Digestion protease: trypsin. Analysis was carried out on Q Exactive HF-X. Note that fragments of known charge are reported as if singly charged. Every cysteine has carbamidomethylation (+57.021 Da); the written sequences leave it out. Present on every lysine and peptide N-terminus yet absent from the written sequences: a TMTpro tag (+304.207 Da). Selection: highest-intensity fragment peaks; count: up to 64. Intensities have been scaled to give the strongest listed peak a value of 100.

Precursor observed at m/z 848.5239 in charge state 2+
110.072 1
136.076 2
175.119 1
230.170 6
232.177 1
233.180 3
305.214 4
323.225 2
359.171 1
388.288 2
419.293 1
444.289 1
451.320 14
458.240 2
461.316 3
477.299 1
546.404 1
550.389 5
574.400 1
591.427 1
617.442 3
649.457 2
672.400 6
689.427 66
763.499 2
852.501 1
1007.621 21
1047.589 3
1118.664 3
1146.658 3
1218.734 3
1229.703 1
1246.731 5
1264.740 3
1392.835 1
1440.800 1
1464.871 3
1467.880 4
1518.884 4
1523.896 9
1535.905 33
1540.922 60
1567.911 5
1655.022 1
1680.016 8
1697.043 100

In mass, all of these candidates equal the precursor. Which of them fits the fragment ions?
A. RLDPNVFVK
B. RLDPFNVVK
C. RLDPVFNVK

RLDPFNVVK, listed as B. Match counts for b and y ions: 7 for A, 10 for B and 7 for C.

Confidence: 0.99
Identified fragments: whole tag at 305.214, int. PFN at 359.171, y1 at 451.320, int. PFNV at 458.240, b1 at 461.316, a2 at 546.404, y2 at 550.389, b2 at 574.400, y3 at 649.457, b3-NH3 at 672.400, b3 at 689.427, y4 at 763.499, y6 at 1007.621, b6 at 1047.589, a7 at 1118.664, b7 at 1146.658